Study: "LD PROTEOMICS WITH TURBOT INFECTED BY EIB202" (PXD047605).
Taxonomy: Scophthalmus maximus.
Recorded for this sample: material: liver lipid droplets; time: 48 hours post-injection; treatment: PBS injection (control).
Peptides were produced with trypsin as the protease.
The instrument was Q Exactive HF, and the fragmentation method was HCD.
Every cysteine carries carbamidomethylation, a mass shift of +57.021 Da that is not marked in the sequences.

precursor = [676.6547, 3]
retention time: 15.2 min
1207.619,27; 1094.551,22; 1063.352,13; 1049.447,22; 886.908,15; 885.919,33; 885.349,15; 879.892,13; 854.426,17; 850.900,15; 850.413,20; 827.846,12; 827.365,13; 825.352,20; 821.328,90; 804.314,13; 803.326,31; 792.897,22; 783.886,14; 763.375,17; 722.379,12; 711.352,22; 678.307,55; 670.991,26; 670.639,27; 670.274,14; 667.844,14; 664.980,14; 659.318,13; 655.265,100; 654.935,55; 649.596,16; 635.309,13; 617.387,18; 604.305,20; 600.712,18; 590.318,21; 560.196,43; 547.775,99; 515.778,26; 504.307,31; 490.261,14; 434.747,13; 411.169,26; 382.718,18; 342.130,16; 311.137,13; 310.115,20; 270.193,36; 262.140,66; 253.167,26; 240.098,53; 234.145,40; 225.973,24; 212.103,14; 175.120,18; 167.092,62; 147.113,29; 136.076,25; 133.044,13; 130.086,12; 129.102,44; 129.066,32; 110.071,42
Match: LRPHLM[+15.9949]SQDIPEDW[+31.9898]DK, 85%
Modified residues: oxidation on M6 and dioxidation on W14
Formula: C87H134N24O30S
Calculated monoisotopic mass: 2026.9418 Da
Error: +0.2 ppm
Explained intensity: 47%
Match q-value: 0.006
Precursor neutral mass: 2026.942 Da
Order not shown by the fragments: L1-R2, P3-H4, S7-Q8, P11-W14
Marked peaks:
110.071  immonium H
129.102  y1-H2O
130.086  y1-NH3
147.113  y1
175.120  b3-H2O 2+
253.167  b2-NH3
262.140  y2
270.193  b2
342.130  int. PED
382.718  b6 2+
411.169  y6 2+
490.261  b8 2+
504.307  b4
547.775  b9 2+
560.196  int. PEDW[+31.9898]
604.305  b10 2+
617.387  b5
670.639  precursor-H2O 3+
670.991  precursor-NH3 3+
803.326  y6-H2O
804.314  y6-NH3
821.328  y6
879.892  y14 2+
1049.447  y8
1094.551  b9
1207.619  b10